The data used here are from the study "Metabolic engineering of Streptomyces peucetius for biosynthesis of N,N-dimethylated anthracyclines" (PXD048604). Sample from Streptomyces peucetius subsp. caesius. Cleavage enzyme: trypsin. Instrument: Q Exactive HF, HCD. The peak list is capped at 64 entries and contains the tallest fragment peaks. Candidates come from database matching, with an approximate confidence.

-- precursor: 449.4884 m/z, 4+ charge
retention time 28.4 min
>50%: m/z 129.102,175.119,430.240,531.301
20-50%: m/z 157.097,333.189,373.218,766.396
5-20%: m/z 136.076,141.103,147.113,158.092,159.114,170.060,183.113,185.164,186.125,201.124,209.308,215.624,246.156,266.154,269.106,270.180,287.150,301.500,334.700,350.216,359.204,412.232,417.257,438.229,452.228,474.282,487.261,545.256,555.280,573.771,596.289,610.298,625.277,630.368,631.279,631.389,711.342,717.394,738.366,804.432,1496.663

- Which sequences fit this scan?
  GVIVHMEQPSSVGGGGKR (prob. 99%)

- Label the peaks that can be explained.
  129.102 -> a2, 531.301 -> y6, 175.119 -> y1, 766.396 -> b7, 157.097 -> b2, 359.204 -> y8++, 717.394 -> y8, 630.368 -> y7, 474.282 -> y5, 266.154 -> y6++, 158.092 -> y1-NH3, 269.106 -> int HM, 804.432 -> y9, 270.180 -> b3, 350.216 -> int IVH, 417.257 -> y4, 186.125 -> int GK

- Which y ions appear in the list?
  y1, y4, y5, y6, y7, y8 and y9.

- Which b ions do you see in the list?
  b2, b3 and b7.